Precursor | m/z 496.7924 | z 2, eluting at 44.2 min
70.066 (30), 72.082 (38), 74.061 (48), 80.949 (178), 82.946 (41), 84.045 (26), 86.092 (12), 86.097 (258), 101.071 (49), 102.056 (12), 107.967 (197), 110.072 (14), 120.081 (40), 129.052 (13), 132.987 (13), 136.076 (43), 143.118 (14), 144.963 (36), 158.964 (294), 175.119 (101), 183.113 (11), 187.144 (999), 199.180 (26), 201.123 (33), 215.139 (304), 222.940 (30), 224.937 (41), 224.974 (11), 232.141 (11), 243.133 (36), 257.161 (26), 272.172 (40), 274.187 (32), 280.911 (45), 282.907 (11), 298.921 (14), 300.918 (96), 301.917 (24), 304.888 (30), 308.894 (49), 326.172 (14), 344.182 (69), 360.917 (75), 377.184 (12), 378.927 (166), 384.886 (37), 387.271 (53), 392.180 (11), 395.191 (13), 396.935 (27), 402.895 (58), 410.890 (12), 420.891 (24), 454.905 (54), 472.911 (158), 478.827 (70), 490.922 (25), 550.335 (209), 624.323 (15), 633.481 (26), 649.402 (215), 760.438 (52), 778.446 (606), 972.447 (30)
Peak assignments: 175.119: y(1) +R | 274.187: y(2) +V | 387.271: y(3) +L | 550.335: y(4) +Y | 649.402: y(5) +V | 778.446: y(6) +E | 215.139: b(2) +TL | 344.182: b(3) +E | 257.161: y(2)-NH3 | 760.438: y(6)-H2O | 326.172: b(3)-H2O | 74.061: a(1) | 187.144: a(2) | 243.133: internal LE | 392.180: internal EVY | 72.082: immonium V | 84.045: immonium E-H2O | 86.097: immonium L/I | 102.056: immonium E | 136.076: immonium Y
Peptide: TLEVYLVR, probability 99%
Formula: C46H77N11O13
Precursor mass error: +0.0 ppm
Bond coverage: 6 of 7
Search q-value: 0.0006
Protein match: Ubiquitin carboxyl-terminal hydrolase 15 (USP15, Q9Y4E8)
Taxon: Homo sapiens

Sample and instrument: Species of origin: Homo sapiens. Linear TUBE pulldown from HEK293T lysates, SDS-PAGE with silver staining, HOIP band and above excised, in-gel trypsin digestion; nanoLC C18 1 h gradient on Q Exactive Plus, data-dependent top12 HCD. Recorded for this sample: strain: HEK293T; material: cells; extract: GST-linear TUBE pulldown, in-gel tryptic digest. Digestion was done with trypsin. MS/MS fragmentation: HCD.